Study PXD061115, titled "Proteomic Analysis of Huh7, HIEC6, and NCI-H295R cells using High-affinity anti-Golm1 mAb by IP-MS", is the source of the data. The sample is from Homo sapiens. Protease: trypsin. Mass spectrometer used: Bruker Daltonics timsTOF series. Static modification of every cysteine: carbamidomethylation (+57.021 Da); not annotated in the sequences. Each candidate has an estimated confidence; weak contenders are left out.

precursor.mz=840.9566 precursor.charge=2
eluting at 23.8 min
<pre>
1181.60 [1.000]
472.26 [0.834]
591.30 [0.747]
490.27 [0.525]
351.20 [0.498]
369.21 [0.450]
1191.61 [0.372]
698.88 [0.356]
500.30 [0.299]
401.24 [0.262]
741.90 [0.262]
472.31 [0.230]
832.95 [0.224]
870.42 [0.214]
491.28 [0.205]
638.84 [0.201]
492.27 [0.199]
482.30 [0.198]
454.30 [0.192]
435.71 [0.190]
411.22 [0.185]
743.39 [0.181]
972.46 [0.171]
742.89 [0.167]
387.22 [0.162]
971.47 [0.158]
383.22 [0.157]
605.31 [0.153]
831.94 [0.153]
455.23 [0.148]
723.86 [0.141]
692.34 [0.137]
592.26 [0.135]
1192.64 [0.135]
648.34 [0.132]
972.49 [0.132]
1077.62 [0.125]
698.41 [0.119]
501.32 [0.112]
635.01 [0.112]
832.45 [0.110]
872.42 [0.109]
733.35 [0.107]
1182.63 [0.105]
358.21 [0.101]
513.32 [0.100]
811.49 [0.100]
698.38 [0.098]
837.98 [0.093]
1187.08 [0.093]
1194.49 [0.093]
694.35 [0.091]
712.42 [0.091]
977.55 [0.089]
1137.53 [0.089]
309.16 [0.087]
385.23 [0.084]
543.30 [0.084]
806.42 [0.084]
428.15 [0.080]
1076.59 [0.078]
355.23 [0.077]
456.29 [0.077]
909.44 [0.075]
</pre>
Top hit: VVSTLPITHQDW[+15.9949]LR (70%)
Measured neutral mass: 1679.899 Da
Annotated peaks: 369.21 = b4-H2O | 387.22 = b4 | 401.24 = int. VSTL | 472.26 = y3-H2O | 472.31 = a5 | 482.30 = b5-H2O | 490.27 = y3 | 500.30 = b5 | 591.30 = y9²⁺ | 605.31 = y4 | 638.84 = y10-H2O²⁺ | 698.38 = y11²⁺ | 733.35 = y5 | 741.90 = y12²⁺ | 811.49 = b8 | 831.94 = precursor-H2O²⁺ | 832.45 = precursor-NH3²⁺ | 870.42 = y6 | 971.47 = y7 | 1076.59 = b10 | 1181.60 = y9 | 1191.61 = b11